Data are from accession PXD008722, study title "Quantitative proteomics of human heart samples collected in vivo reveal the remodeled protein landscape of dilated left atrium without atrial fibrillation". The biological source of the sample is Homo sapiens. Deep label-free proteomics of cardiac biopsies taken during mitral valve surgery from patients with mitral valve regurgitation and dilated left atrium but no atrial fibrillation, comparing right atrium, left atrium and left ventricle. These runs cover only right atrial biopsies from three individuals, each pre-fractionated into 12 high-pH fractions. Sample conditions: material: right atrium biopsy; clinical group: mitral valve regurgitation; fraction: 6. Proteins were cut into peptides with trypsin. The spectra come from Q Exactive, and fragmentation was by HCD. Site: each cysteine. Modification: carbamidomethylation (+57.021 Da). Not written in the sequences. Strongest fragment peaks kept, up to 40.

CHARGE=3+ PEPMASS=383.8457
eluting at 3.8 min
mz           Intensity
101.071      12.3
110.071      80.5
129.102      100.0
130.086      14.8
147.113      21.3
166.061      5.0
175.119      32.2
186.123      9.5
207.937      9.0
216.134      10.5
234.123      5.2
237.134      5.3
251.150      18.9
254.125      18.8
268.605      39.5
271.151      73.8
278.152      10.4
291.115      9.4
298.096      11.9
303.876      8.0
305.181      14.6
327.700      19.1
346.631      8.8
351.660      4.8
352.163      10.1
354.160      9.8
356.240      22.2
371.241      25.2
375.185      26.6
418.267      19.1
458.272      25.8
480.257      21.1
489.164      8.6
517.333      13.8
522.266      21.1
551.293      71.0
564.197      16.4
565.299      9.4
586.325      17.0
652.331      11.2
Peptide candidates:
- HCEHQSPVR [very high]
Calculated monoisotopic mass: 1148.5145 Da; Mass error: +0.6 ppm; Explained intensity: 27%; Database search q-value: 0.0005; Protein match: Ubiquitin carboxyl-terminal hydrolase 30 (USP30, Q70CQ3); Location: 236-244; Protein's organism: Homo sapiens; Neutral mass: 1148.515 Da
Ions assigned:
110.071,imm H
175.119,y(1)+
458.272,y(4)+
371.241,y(3)+
586.325,y(5)+
564.197,b(4)+
101.071,imm Q
298.096,b(2)+
186.123,y(3)++
346.631,b(5)++